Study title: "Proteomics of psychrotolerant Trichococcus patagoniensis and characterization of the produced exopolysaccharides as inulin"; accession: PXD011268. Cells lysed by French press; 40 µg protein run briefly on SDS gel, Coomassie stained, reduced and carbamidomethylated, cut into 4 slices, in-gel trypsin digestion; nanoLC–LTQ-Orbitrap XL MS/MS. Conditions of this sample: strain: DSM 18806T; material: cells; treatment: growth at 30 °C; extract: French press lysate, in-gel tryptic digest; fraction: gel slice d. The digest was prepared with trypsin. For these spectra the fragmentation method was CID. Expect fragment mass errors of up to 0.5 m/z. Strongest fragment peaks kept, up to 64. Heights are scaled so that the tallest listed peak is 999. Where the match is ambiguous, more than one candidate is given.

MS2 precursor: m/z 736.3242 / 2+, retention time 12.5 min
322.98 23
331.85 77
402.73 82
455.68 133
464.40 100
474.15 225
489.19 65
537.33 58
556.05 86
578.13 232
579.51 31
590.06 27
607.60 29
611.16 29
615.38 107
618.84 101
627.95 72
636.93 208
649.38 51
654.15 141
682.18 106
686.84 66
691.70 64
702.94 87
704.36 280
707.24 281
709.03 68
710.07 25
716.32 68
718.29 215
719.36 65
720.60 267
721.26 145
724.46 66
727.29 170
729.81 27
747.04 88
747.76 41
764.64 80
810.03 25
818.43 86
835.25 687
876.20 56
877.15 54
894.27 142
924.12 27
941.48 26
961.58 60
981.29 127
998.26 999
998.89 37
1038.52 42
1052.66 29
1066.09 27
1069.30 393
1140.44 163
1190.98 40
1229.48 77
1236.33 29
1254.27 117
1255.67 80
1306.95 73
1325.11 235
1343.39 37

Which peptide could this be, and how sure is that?
SEDAAYQENM[Oxidation]VAK [secure, 99%]

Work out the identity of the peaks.
b3 (331.85), b5 (474.15), y5 (578.13), b6 (636.93), y6 (707.24), prec-H2O++ (727.29), b7-H2O (747.04), y7 (835.25), b8-H2O (876.20), b8 (894.27), y8-NH3 (981.29), y8 (998.26), y9 (1069.30), y10 (1140.44), b11-H2O (1236.33), b11 (1254.27)

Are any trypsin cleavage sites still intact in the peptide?
The peptide contains none.

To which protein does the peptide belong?
Major membrane immunogen (Membrane-anchored lipoprotein) (C8U37_11116, A0A2T5IJG5), residues 104 to 116.

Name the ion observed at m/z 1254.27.
That's b11 at m/z 1254.27, in other words the first 11 residues (SEDAAYQENMV), charge 1+.